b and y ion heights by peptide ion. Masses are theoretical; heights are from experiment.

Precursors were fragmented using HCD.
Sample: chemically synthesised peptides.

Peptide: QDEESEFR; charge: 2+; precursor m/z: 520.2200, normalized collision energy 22
175.119 25 y1+
244.093 18 b2+
322.187 55 y2+
373.135 9 b3+
398.677 4 y6++
451.230 34 y3+
502.178 16 b4+
538.262 100 y4+
667.305 39 y5+
796.347 34 y6+
865.321 4 b7+
911.374 15 y7+

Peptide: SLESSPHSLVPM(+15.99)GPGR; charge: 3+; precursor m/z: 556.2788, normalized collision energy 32
175.119 12 y1+
201.123 60 b2+
232.140 1 y2+
315.655 49 y6++
329.193 3 y3+
330.166 7 b3+
386.215 20 y4+
533.250 10 y5+
533.777 18 y10++
582.303 37 y11++
625.819 5 y12++
630.303 100 y6+
669.335 19 y13++
669.822 14 b13++
729.371 18 y7+
733.856 59 y14++
738.342 13 b7+
790.398 3 y15++
842.455 16 y8+
929.487 25 y9+
938.458 9 b9+
1037.526 10 b10+
1066.546 7 y10+
1163.599 3 y11+

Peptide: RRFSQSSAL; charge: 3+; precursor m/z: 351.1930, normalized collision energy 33
132.102 100 y1+
157.108 4 b2++
203.139 9 y2+
230.643 4 b3++
274.159 24 b4++
313.210 3 b2+
338.188 36 b5++
381.704 55 b6++
425.220 94 b7++
460.278 2 b3+
460.738 10 b8++
547.310 13 b4+
675.369 5 b5+
762.401 9 b6+
849.433 9 b7+

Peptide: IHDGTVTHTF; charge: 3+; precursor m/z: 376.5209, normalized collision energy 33
166.086 54 y1+
251.150 100 b2+
267.134 14 y2+
366.177 30 b3+
404.193 24 y3+
423.199 27 b4+
505.241 52 y4+
524.246 36 b5+
604.309 9 y5+

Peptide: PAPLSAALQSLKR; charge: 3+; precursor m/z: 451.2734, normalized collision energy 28
169.097 28 b2+
175.119 4 y1+
252.169 1 y4++
266.150 1 b3+
303.214 2 y2+
316.198 1 y5++
372.740 3 y6++
379.234 1 b4+
408.259 3 y7++
416.298 2 y3+
443.777 3 y8++
466.266 1 b5+
487.293 28 y9++
503.330 11 y4+
537.303 2 b6+
543.835 14 y10++
592.362 100 y11++
608.340 6 b7+
627.880 17 y12++
631.389 11 y5+
721.424 1 b8+
744.473 6 y6+
815.510 5 y7+
886.547 3 y8+
973.579 10 y9+
1086.663 2 y10+

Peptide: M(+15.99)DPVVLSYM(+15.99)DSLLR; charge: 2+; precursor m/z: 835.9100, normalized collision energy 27
175.119 7 y1+
263.070 37 b2+
288.203 4 y2+
360.122 12 b3+
401.287 2 y3+
459.191 50 b4+
488.319 9 y4+
500.742 1 y8++
557.284 1 y9++
558.259 56 b5+
603.346 5 y5+
606.818 5 y10++
656.352 1 y11++
671.343 27 b6+
704.879 74 y12++
750.381 10 y6+
758.375 5 b7+
913.445 24 y7+
921.439 2 b8+
1000.477 85 y8+
1068.474 1 b9+
1113.561 100 y9+
1183.501 1 b10+
1212.629 53 y10+
1311.698 7 y11+
1408.750 23 y12+
1523.777 2 y13+

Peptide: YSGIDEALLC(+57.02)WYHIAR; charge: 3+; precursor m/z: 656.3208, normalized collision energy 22
175.119 1 y1+
246.156 1 y2+
248.653 1 y4++
251.103 21 b2+
308.124 6 b3+
359.240 1 y3+
421.208 6 b4+
423.224 1 y6++
496.299 3 y4+
503.240 5 y7++
536.235 3 b5+
559.782 5 y8++
616.324 8 y9++
651.842 13 y10++
659.362 2 y5+
665.278 1 b6+
716.364 12 y11++
736.315 1 b7+
773.877 65 y12++
804.861 1 b13++
830.419 10 y13++
845.442 3 y6+
849.399 1 b8+
858.930 100 y14++
902.446 47 y15++
962.483 1 b9+
1005.472 4 y7+
1118.556 2 y8+
1122.514 1 b10+
1231.641 1 y9+
1471.656 1 b12+

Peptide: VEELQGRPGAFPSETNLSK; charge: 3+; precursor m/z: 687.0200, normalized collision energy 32
147.113 18 y1+
229.118 100 b2+
234.145 31 y2+
347.229 11 y3+
358.161 40 b3+
438.227 30 y8++
461.272 8 y4+
471.245 6 b4+
511.761 4 y9++
519.272 3 b10++
562.320 12 y5+
599.304 3 b5+
624.317 4 y12++
691.362 7 y6+
702.367 6 y13++
730.878 58 y14++
778.394 19 y7+
794.908 57 y15++
812.426 6 b7+
851.450 56 y16++
875.447 45 y8+
915.971 82 y17++
980.492 32 y18++
1022.515 4 y9+
1037.537 7 b10+
1184.606 9 b11+
1247.627 12 y12+
1598.781 3 b15+

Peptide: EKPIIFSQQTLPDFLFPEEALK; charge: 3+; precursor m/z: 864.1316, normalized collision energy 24
147.113 3 y1+
258.145 3 b2+
260.197 1 y2+
331.234 1 y3+
343.690 2 y6++
355.198 1 b3+
417.224 3 y7++
460.277 1 y4+
468.282 4 b4+
472.266 1 b8++
536.295 3 b9++
581.366 9 b5+
586.819 18 b10++
589.319 1 y5+
643.361 11 b11++
653.340 75 y11++
686.372 45 y6+
691.888 1 b12++
709.882 11 y12++
728.434 5 b6+
749.401 2 b13++
822.935 5 b14++
824.435 1 y14++
833.440 40 y7+
879.477 4 b15++
888.464 1 y15++
931.980 1 y16++
943.525 3 b8+
946.524 14 y8+
953.011 2 b16++
1005.515 1 y17++
1071.583 3 b9+
1093.593 10 y9+
1130.580 1 b19++
1167.125 2 y20++
1172.631 10 b10+
1208.620 7 y10+
1285.715 27 b11+
1305.672 100 y11+
1418.757 4 y12+
1497.795 1 b13+
1519.804 2 y13+
1647.863 1 y14+

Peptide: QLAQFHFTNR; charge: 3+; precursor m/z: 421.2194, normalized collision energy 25
175.119 4 y1+
242.150 3 b2+
269.143 1 y4++
289.162 3 y2+
313.187 5 b3+
337.672 24 y5++
390.210 19 y3+
411.206 50 y6++
475.236 18 y7++
510.754 100 y8++
537.278 50 y4+
544.270 1 b9++
567.296 11 y9++
674.337 14 y5+
821.405 9 y6+
949.464 1 y7+

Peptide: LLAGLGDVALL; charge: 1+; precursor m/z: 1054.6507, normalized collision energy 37
132.102 2 y1+
227.175 100 b2+
245.186 10 y2+
298.213 43 b3+
355.234 86 b4+
468.318 17 b5+
525.340 8 b6+
640.366 19 b7+
739.435 4 b8+
810.472 2 b9+